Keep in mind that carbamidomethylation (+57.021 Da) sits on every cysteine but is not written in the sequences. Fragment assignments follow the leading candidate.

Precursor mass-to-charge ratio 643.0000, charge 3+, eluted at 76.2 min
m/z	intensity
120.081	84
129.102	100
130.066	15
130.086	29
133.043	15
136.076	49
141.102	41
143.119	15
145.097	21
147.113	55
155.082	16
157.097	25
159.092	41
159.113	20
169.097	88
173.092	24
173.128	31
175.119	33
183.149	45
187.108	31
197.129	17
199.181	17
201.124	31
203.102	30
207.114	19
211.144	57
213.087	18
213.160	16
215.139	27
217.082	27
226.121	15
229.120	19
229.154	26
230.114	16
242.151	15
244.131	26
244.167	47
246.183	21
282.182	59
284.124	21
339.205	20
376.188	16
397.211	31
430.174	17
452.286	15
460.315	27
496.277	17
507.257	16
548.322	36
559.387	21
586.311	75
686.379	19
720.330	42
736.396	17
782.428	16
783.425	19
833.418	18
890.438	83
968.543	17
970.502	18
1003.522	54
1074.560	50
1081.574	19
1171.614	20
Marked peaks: {"147.11": "y1", "246.18": "y2", "460.32": "y4", "559.39": "y5", "157.10": "b2", "736.40": "b7", "130.09": "y1-NH3", "229.15": "y2-NH3", "339.21": "b4-H2O", "129.10": "a2", "133.04": "imm C(cam)"}
Rank 1: VGLSHELCDEDIVTIVK [90%]
Formula: C83H139N21O29S
Share of listed intensity explained: 18%
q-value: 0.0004
From protein: GTP-binding protein rbg1 (RBG1, A0ABP0E0X3)
Protein positions: 353-369

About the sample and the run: Sample source (organism): Sporothrix sp. Cleavage enzyme: trypsin. Instrument = Orbitrap Exploris 480; fragmentation = HCD.